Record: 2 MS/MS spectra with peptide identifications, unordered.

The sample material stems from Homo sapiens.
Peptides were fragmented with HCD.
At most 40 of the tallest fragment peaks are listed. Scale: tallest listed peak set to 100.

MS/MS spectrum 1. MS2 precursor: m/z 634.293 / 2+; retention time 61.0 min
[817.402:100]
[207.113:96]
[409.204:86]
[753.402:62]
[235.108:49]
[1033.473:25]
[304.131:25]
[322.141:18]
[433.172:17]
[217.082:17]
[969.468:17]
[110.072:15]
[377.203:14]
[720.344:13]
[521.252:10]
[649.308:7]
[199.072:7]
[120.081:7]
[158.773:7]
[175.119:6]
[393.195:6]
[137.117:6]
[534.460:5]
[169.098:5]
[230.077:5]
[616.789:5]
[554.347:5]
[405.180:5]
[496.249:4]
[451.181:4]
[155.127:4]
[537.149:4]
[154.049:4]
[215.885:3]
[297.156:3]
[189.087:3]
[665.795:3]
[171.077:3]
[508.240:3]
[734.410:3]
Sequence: SFSEPAQQAM[Oxidation]R, probability 99%
PTMs: oxidation on M10 | Theoretical neutral mass: 1266.5663 Da | From protein: Lysosomal alpha-glucosidase (GAA, P10253) | Species: Homo sapiens
Peak identities:
- Imm-F, 120.081
- internal-PA, 169.098
- y1+, 175.119
- internal-SE-CO, 189.087
- internal-SE-H2O, 199.072
- a2+, 207.113
- internal-SE, 217.082
- b2+, 235.108
- internal-PAQ, 297.156
- b3-H2O+, 304.131
- b3+, 322.141
- y7-CH4SO++, 377.203
- y3+, 393.195
- y7++, 409.204
- b4-H2O+, 433.172
- b4+, 451.181
- internal-PAQQA, 496.249
- y9-H2O++, 508.240
- y4+, 521.252
- y5+, 649.308
- y6+, 720.344
- y7-CH4SO+, 753.402
- y7+, 817.402
- y9+, 1033.473

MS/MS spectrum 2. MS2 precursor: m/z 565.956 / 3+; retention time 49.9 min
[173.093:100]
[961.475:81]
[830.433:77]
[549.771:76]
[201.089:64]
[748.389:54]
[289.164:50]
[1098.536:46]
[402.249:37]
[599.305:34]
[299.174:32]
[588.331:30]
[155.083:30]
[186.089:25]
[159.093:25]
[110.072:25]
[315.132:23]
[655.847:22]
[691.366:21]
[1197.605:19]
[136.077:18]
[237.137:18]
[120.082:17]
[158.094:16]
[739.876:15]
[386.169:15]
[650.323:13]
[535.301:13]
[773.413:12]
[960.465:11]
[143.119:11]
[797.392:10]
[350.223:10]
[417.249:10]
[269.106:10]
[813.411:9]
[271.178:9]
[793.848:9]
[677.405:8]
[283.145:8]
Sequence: AENAIVHMGGQWLGGR, probability 99%
PTMs: none | Theoretical neutral mass: 1694.8311 Da | From protein: Nucleolysin TIAR (TIAL1, Q01085) | Species: Homo sapiens
Peak identities:
- Imm-H, 110.072
- y1-NH3+, 158.094
- Imm-W, 159.093
- a2+, 173.093
- internal-NA, 186.089
- b2+, 201.089
- internal-VH, 237.137
- y3+, 289.164
- internal-NAI, 299.174
- b3+, 315.132
- internal-IVH, 350.223
- b4+, 386.169
- y4+, 402.249
- y10++, 549.771
- y5+, 588.331
- y11++, 599.305
- y12++, 655.847
- y13++, 691.366
- y14-NH3++, 739.876
- y14++, 748.389
- y7+, 773.413
- y8-NH3+, 813.411
- y8+, 830.433
- y9+, 961.475
- y10+, 1098.536
- y11+, 1197.605